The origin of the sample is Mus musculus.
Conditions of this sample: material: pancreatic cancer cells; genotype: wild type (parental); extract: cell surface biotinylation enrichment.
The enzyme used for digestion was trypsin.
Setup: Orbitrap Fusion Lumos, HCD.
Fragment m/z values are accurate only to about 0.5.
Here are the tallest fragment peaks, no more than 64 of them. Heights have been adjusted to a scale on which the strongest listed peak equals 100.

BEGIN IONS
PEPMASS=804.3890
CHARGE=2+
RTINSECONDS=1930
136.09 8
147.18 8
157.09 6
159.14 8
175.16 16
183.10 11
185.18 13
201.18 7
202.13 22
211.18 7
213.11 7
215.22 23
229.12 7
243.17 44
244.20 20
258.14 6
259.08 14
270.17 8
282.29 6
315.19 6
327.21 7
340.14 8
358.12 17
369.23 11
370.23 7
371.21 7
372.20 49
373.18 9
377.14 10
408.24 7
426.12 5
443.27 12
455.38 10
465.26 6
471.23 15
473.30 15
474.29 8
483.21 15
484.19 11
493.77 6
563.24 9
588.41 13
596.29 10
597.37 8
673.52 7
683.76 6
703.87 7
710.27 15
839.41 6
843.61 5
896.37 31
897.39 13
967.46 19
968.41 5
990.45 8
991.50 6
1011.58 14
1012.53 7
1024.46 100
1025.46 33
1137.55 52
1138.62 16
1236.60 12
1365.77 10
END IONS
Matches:
  IEEVIGAGEFGEVCR - confident
Elemental formula: C69H110N18O24S
Theoretical neutral mass: 1606.7661 Da
Precursor error: -1.7 ppm
Intensity explained: 56%
Bonds covered: 11 of 14
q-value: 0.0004
Measured neutral mass: 1606.763 Da
Residues whose order the peaks leave open: I1-E2, G11-E12, V13-C14
Annotation:
  175.16 y1
  377.14 y3
  563.24 y5
  710.27 y6
  839.41 y7
  896.37 y8
  967.46 y9
  1024.46 y10
  1137.55 y11
  1236.60 y12
  1365.77 y13
  243.17 b2
  372.20 b3
  471.23 b4
  157.09 y1-18
  215.22 a2
  443.27 a4
  373.18 b3 iso1
  897.39 y8 iso1
  968.41 y9 iso1
  1025.46 y10 iso1
  1138.62 y11 iso1